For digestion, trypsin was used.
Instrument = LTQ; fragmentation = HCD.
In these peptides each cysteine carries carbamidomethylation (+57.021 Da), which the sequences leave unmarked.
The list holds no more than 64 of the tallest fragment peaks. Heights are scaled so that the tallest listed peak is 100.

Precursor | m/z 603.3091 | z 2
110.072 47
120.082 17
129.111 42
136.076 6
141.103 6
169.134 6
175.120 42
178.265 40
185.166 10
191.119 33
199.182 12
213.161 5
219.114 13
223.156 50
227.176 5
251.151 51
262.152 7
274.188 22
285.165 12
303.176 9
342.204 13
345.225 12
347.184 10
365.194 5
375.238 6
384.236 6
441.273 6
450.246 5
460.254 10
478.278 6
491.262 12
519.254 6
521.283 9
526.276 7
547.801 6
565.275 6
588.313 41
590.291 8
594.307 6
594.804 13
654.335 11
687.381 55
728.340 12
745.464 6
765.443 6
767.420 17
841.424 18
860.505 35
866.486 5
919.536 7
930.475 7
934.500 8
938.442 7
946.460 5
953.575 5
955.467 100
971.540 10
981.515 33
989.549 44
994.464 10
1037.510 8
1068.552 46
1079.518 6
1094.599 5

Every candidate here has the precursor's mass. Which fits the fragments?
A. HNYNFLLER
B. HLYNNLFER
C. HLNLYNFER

(C)
Count the b and y ions that match: 2 for A, 4 for B and 9 for C.

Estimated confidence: 99%
Marked peaks: 955.47 y7 | 251.15 b2 | 223.16 a2 | 110.07 imm(H) | 1068.55 y8 | 175.12 y1 | 841.42 y6 | 120.08 imm(F) | 728.34 y5 | 347.18 b3-H2O | 938.44 y7-NH3 | 478.28 b4 | 565.28 y4 | 594.31 precursor-H2O²⁺ | 136.08 imm(Y) | 365.19 b3